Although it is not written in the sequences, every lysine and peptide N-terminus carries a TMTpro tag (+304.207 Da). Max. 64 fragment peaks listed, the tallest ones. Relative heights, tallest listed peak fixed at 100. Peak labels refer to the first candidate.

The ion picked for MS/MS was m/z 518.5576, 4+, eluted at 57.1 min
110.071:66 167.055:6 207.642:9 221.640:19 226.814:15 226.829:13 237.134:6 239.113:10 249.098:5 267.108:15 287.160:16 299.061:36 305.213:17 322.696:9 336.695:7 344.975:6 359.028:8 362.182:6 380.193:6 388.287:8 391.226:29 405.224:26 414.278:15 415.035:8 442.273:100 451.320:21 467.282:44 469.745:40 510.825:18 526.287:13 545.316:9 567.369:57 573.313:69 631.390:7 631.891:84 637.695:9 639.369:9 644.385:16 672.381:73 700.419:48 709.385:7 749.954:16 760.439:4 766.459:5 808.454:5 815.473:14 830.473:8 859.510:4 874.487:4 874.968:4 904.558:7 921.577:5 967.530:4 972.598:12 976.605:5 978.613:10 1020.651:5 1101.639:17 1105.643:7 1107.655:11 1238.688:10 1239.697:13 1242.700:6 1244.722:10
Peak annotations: 110.071 = H immonium | 221.640 = b1^2+ | 237.134 = VH internal | 239.113 = HE-CO internal | 249.098 = HE-H2O internal | 267.108 = HE internal | 287.160 = b2^2+ | 305.213 = intact tag | 336.695 = b3^2+ | 362.182 = HEL-H2O internal | 380.193 = HEL internal | 405.224 = b4^2+ | 414.278 = a1 | 442.273 = b1 | 451.320 = y1 | 467.282 = y9^3+ | 469.745 = b5^2+ | 510.825 = y6^2+ | 526.287 = b6^2+ | 545.316 = a2 | 567.369 = y7^2+ | 573.313 = b2 | 631.891 = y8^2+ | 644.385 = a3 | 672.381 = b3 | 700.419 = y9^2+ | 749.954 = y10^2+ | 815.473 = y11^2+ | 904.558 = y5-NH3 | 921.577 = y5 | 1020.651 = y6
Leading candidate: HMVHELVSNLRK
Chance of being right: 0.99
Bond coverage: 8 of 11 | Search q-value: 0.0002 | Precursor neutral mass: 2070.201 Da | Order not shown by the fragments: S8-R11

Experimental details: Digestion was done with trypsin. Data were collected on Orbitrap Fusion Lumos.